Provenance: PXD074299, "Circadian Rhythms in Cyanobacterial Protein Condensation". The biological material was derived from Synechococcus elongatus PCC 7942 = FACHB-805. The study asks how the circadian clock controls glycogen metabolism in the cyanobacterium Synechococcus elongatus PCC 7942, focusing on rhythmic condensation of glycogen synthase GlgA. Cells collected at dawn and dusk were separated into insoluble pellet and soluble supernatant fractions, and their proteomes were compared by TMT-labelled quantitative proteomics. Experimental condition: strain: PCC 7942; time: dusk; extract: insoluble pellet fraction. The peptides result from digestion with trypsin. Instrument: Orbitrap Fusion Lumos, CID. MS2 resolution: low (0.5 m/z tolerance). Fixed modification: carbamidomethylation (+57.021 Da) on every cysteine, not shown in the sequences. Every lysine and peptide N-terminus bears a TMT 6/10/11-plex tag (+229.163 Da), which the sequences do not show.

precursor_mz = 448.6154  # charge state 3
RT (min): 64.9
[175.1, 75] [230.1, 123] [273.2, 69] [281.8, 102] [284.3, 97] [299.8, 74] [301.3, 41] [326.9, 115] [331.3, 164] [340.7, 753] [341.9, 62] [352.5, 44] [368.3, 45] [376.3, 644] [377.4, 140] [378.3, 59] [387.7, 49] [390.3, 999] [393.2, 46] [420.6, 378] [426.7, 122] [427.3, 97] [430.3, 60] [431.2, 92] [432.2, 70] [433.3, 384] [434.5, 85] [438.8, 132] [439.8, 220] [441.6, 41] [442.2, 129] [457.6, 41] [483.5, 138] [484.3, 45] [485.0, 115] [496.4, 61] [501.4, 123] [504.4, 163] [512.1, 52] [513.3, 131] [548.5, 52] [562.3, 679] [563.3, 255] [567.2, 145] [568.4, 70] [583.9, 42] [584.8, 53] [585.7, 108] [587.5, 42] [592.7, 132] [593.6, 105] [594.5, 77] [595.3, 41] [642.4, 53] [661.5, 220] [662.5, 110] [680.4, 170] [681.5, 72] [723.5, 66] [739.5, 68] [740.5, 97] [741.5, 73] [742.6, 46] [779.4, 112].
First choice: GTIPLEAGK
Est. probability: 90%
Modifications: only the fixed ones
Molecular formula: C55[13C]8H108N12[15N]2O17
Monoisotopic mass: 1342.8226 Da
Precursor error: +1.3 ppm
From protein: Photosystem II extrinsic protein O (psbO, P11472)
Protein's organism: Synechococcus elongatus
Neutral mass: 1342.824 Da
Matched peaks: 299.8 -> b4++, 376.3 -> y1, 377.4 -> y1 isotope, 420.6 -> b6++, 433.3 -> y2, 434.5 -> y2 isotope, 485.0 -> b8++, 501.4 -> b3, 504.4 -> y3